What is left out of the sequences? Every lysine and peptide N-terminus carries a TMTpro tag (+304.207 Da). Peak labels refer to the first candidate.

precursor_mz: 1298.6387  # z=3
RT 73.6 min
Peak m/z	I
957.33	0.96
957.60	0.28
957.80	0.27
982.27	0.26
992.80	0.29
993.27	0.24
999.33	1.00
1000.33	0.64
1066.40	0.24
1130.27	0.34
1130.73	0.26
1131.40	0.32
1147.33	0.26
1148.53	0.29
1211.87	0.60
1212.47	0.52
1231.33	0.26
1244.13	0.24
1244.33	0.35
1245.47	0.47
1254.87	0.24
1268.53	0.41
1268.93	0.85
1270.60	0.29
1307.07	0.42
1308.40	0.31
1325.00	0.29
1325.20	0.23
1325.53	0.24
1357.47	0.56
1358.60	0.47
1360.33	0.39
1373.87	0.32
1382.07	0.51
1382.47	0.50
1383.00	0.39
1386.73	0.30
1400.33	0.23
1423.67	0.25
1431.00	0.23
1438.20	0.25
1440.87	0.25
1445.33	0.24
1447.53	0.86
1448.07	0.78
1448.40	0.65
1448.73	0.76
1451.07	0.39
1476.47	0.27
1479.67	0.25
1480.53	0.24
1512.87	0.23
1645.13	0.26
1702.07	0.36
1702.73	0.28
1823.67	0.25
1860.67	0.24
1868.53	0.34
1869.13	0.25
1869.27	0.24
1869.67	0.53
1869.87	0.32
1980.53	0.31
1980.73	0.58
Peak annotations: no ion series assigned
Potential peptides: unidentified

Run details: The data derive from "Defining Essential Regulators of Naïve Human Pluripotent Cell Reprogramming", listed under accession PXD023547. Biological source: Homo sapiens. Experimental condition: material: pluripotent stem cell chromatin; extract: anti-PCGF3+5 chromatin immunoprecipitation (RIME). Proteolysis: trypsin. Peptides were fragmented with CID and the spectra were recorded on Orbitrap Fusion Lumos. Low-resolution MS/MS; allow 0.5 m/z on fragment masses.